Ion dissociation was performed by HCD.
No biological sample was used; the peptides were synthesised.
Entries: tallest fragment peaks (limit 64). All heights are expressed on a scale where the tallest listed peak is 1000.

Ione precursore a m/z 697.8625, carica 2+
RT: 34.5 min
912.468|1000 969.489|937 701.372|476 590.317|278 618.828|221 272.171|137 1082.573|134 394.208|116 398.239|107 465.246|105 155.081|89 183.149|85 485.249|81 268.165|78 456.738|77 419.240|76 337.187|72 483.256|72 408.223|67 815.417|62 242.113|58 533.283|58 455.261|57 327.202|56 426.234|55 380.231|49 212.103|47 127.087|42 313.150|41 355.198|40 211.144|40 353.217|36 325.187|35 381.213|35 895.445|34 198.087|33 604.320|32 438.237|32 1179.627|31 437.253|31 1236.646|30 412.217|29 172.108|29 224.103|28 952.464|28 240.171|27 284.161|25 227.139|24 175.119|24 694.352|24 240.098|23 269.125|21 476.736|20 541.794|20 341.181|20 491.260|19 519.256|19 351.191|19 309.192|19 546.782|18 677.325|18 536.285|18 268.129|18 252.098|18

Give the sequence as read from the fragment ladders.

Since the precursor at m/z 697.8625 has charge 2+, its neutral mass is 1393.710 Da.

y ions in order from the C-terminus, measured from water plus a proton (19.018):
y1 175.119: +156.101 = R
y2 272.171: +97.052 = P
y3 419.240: +147.069 = F
y4 533.283: +114.043 = N
y5 604.320: +71.037 = A
y6 701.372: +97.052 = P
y7 815.417: +114.045 = N
y8 912.468: +97.051 = P
y9 969.489: +57.021 = G
y10 1082.573: +113.084 = L/I
y11 1179.627: +97.054 = P
y12 1236.646: +57.019 = G
Between the last y ion and the whole peptide (MH+): 158.07 = a gap, perhaps A + S, or G + T

Beginning at a proton (1.007), read the b ions from the N-terminus:
b? 313.150: +312.143 = a gap of unknown composition
b? 426.234: +113.084 = L/I
b? 483.256: +57.022 = G
b? 694.352: +211.096 = a gap, perhaps N + P

So far the sequence reads (158.07 Da)GPLGPNPANFPR, with masses in place of the unread parts. Read L as L or I.

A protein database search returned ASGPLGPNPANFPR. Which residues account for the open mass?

Gap 158.07 -> AS (158.069)
Its calculated mass is 1393.710 Da, and the precursor gives 1393.710.

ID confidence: secure
Assigned peaks: [(127.087, "int GP-CO"), (155.081, "int GP"), (175.119, "y1"), (183.149, "int PL-CO"), (198.087, "b3-H2O"), (211.144, "int PL"), (212.103, "int PN"), (224.103, "int SGP-H2O"), (242.113, "int SGP"), (268.165, "int GPL"), (269.125, "int GPN"), (272.171, "y2"), (313.150, "b4"), (325.187, "int GPLG"), (355.198, "int SGPL"), (398.239, "a5"), (408.223, "b5-H2O"), (419.240, "y3"), (426.234, "b5"), (455.261, "a6"), (456.738, "y8++"), (465.246, "b6-H2O"), (476.736, "y9-NH3++"), (483.256, "b6"), (485.249, "y9++"), (533.283, "y4"), (541.794, "y10++"), (590.317, "y11++"), (604.320, "y5"), (618.828, "y12++"), (677.325, "b8-NH3"), (694.352, "b8"), (701.372, "y6"), (815.417, "y7"), (895.445, "y8-NH3"), (912.468, "y8"), (952.464, "y9-NH3"), (969.489, "y9"), (1082.573, "y10"), (1179.627, "y11"), (1236.646, "y12")]